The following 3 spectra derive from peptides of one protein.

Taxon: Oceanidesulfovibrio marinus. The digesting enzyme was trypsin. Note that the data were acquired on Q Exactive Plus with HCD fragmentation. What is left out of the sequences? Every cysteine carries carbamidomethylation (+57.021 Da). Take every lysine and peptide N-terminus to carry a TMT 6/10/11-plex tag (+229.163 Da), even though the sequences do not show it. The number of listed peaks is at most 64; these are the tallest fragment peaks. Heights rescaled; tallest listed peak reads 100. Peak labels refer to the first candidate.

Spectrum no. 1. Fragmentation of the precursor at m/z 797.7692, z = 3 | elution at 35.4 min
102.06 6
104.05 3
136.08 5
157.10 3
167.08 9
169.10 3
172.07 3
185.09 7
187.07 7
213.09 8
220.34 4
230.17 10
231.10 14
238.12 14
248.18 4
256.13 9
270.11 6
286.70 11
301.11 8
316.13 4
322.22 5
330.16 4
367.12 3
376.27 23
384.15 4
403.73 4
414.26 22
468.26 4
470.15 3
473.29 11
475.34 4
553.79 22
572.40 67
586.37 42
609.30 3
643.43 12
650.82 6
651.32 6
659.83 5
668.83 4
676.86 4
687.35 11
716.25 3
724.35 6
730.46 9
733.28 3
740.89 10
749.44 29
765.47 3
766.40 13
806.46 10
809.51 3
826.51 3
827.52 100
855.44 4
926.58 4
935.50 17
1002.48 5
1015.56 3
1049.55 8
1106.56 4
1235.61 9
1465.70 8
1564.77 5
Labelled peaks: y1 +K at 376.27; y2 +V at 475.34; y3 +P at 572.40; y3^2+ at 286.70; y4 +A at 643.43; y4^2+ at 322.22; y5 +S at 730.46; y6 +P at 827.52; y6^2+ at 414.26; y7 +V at 926.58; b3 +GSV at 473.29; b4 +I at 586.37; b5 +Y at 749.44; b6 +G at 806.46; b7 +E at 935.50; b8 +N at 1049.55; b9 +G at 1106.56; b10 +E at 1235.61; b12 +TE at 1465.70; b13 +V at 1564.77; y6-18 at 809.51; PS-28 internal at 157.10; PS-18 internal at 167.08; AP internal at 169.10; NG internal at 172.07; PS internal at 185.09; GE internal at 187.07; ET-18 internal at 213.09; ET internal at 231.10; PSA-18 internal at 238.12; PSA internal at 256.13; GEN internal at 301.11; TEV internal at 330.16; immonium E at 102.06; immonium Y at 136.08; whole tag at 230.17
Best candidate: GSVIYGENGETEVPSAPVK (confidence 99%)

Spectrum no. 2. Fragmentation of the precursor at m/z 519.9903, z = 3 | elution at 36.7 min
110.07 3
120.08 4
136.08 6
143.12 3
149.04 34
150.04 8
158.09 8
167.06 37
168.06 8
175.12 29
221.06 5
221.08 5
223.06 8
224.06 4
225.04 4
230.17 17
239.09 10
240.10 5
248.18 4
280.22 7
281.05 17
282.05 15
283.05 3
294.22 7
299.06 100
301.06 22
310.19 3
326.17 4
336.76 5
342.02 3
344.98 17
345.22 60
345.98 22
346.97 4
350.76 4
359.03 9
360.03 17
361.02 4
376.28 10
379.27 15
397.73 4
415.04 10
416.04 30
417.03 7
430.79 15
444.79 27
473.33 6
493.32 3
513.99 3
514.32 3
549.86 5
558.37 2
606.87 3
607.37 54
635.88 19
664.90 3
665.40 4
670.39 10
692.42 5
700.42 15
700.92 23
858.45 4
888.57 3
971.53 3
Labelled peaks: y1 +R at 175.12; y3 +GI at 345.22; y6 +PLD at 670.39; y8 +GM at 858.45; y9 +L at 971.53; b1^2+ +K at 294.22; b2^2+ +L at 350.76; b3^2+ +G at 379.27; b4 +M at 888.57; b4^2+ at 444.79; b5^2+ +P at 493.32; b6^2+ +L at 549.86; b7^2+ +D at 607.37; b8^2+ +G at 635.88; b9^2+ +I at 692.42; y1-17 at 158.09; p-18^3+ at 513.99; PLD internal at 326.17; whole tag at 230.17; p-18^3+ isotope at 514.32
Best candidate: KLGMPLDGIR (confidence 99%)

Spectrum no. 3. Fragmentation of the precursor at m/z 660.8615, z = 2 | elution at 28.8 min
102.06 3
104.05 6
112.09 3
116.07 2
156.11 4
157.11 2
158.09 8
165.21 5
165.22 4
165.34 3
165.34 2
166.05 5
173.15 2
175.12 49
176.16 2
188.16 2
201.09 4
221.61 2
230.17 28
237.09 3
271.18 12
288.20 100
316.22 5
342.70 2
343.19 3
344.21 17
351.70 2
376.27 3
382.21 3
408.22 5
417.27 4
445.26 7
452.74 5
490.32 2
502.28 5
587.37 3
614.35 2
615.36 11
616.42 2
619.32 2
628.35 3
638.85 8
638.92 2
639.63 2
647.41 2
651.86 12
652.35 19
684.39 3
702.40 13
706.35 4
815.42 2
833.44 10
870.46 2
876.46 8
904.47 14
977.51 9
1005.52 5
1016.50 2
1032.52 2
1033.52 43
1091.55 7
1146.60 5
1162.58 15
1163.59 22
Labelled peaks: y1 +R at 175.12; y2 +I at 288.20; y5 +MAE at 619.32; y6 +S at 706.35; y8 +GL at 876.46; y9 +T at 977.51; b1 +N at 344.21; b2 +T at 445.26; b3 +G at 502.28; b4 +L at 615.36; b5 +S at 702.40; b6 +M at 833.44; b7 +A at 904.47; b8 +E at 1033.52; b9 +I at 1146.60; y1-18 at 157.11; y1-17 at 158.09; y2-17 at 271.18; b5-18 at 684.39; b6-18 at 815.42; b8-17 at 1016.50; a1 at 316.22; a2 at 417.27; a4 at 587.37; a8 at 1005.52; p-18^2+ at 651.86; p-17^2+ at 652.35; AE internal at 201.09; immonium E at 102.06; immonium M at 104.05; immonium R-17 at 112.09; whole tag at 230.17
Best candidate: NTGLSMAEIR (confidence 99%)

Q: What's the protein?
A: Carbohydrate kinase family protein (DQK91_09390, A0A6P1ZHZ5).

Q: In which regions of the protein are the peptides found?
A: KLGMPLDGIR (83-92), NTGLSMAEIR (202-211), GSVIYGENGETEVPSAPVK (225-243).

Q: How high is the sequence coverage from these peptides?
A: Coverage: 39 of 311 residues, 13%.